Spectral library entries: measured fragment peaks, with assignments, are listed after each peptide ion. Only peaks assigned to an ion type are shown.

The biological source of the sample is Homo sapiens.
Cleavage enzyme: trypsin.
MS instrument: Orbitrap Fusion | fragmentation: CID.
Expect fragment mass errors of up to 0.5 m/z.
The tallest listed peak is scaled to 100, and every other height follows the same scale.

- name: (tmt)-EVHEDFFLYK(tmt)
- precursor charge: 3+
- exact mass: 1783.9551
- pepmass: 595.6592
No.|ProductMz|abundance|ion
1|362.76|3|b4²⁺
2|376.22|30|y1
3|377.15|5|y1 M+1
4|420.28|25|b5²⁺
5|493.83|59|b6²⁺
6|539.31|78|y2
7|540.25|13|y2 M+1
8|567.40|100|b7²⁺
9|589.71|11|p-H2O³⁺
10|623.90|87|b8²⁺
11|652.36|33|y3
12|653.33|6|y3 M+1
13|705.47|26|b9²⁺
14|799.45|17|y4
15|800.42|7|y4 M+1
16|946.48|3|y5
17|947.39|2|y5 M+1
18|1061.56|1|y6
END
Posterior probability: 0.99

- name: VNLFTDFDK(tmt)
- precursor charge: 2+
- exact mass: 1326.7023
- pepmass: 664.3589
No.|ProductMz|abundance|ion
1|327.15|19|b3
2|376.23|83|y1
3|474.24|24|b4
4|491.26|43|y2
5|557.84|51|y7²⁺
6|655.29|100|p-H2O²⁺
7|690.30|21|b6
8|753.38|39|y4
9|837.37|23|b7
10|854.39|80|y5
11|855.39|21|y5 M+1
12|952.41|19|b8
13|1001.45|43|y6
END
Posterior probability: 0.99

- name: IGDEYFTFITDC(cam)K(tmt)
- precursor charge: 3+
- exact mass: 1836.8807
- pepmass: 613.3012
No.|ProductMz|abundance|ion
1|326.31|16|y3²⁺
2|376.39|100|y1
3|433.29|35|y5²⁺
4|497.82|5|y6-H2O²⁺
5|506.94|57|y6²⁺
6|536.28|32|y2
7|543.87|23|b9²⁺
8|548.25|6|y7-H2O²⁺
9|557.33|47|y7²⁺
10|560.19|6|b5-H2O
11|578.17|12|b5
12|579.17|6|b5 M+1
13|594.36|40|b10²⁺
14|607.42|32|p-H2O³⁺
15|630.90|13|y8²⁺
16|651.39|29|y3
17|652.39|7|y3 M+1
18|725.32|27|b6
19|726.20|9|b6 M+1
20|731.75|36|b12²⁺
21|752.29|19|y4
22|753.25|6|y4 M+1
23|808.31|6|b7-H2O
24|826.30|14|b7
25|827.35|5|b7 M+1
26|973.34|25|b8
27|974.29|8|b8 M+1
28|1086.45|31|b9
29|1087.46|14|b9 M+1
30|1187.43|9|b10
END
Posterior probability: 0.99